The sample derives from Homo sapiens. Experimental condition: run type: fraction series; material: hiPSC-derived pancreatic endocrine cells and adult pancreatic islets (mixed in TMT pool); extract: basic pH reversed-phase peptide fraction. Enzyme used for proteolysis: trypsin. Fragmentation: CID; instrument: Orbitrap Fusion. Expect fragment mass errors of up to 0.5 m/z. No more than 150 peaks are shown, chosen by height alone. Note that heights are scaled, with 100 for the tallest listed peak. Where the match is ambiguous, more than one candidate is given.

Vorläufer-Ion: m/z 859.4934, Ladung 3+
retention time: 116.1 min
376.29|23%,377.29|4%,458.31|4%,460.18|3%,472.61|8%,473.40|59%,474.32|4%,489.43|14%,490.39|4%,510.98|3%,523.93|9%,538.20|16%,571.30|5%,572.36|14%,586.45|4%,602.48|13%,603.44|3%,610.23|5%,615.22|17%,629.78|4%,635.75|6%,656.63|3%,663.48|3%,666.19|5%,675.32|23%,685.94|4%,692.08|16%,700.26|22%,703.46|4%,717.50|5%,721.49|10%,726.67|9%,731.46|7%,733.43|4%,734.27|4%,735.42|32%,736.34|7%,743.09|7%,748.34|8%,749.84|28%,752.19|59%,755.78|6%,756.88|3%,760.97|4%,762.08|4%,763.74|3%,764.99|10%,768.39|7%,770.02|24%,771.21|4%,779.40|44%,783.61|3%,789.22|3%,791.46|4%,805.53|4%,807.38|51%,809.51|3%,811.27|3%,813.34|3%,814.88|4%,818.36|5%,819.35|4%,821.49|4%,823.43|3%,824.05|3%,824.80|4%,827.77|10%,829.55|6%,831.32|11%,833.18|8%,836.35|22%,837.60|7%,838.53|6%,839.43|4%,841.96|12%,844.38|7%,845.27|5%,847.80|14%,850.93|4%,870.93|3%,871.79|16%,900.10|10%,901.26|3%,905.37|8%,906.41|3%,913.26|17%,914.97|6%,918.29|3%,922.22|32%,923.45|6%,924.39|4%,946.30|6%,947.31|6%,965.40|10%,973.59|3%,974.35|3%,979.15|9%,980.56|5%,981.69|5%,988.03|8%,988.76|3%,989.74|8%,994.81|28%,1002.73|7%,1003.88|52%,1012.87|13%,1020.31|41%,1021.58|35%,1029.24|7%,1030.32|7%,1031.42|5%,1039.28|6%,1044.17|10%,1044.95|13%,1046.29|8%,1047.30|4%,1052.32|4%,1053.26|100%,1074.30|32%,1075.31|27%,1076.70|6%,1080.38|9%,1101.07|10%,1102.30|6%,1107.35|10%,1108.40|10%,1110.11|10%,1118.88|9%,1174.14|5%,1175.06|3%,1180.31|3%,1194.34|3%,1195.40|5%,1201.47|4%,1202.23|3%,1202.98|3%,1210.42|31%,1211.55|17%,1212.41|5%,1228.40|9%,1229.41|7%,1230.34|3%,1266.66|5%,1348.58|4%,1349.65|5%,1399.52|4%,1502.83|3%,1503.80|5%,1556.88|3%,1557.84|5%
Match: (+229.16)-QLR(+28.03)YQQPGPGSSPSSFLLK(+229.16) (confidence 75%)
Measured neutral mass: 2575.458 Da
Fragment annotation:
- y(1), 376.29
- y(2), 489.43
- y(3), 602.48
- y(5), 836.35
- y(7), 1020.31
- y(8), 1107.35
- y(11), 1348.58
- y(11) 2+, 675.32
- y(13) 2+, 752.19
- y(17) 2+, 1053.26
- y(18) 2+, 1110.11
- b(5), 946.30
- b(5) 2+, 473.40
- b(6), 1074.30
- b(8), 1228.40
- b(10) 2+, 692.08
- b(11) 2+, 735.42
- b(12) 2+, 779.40
- b(13) 2+, 827.77
- b(8)-H2O, 1210.42
- b(12)-H2O 2+, 770.02
- b(18) 2+ or y(18)-H2O 2+, 1101.07
- y(1) M+1, 377.29
- y(2) M+1, 490.39
- y(3) M+1, 603.44
- b(6) M+1, 1075.31
- b(8) M+1, 1229.41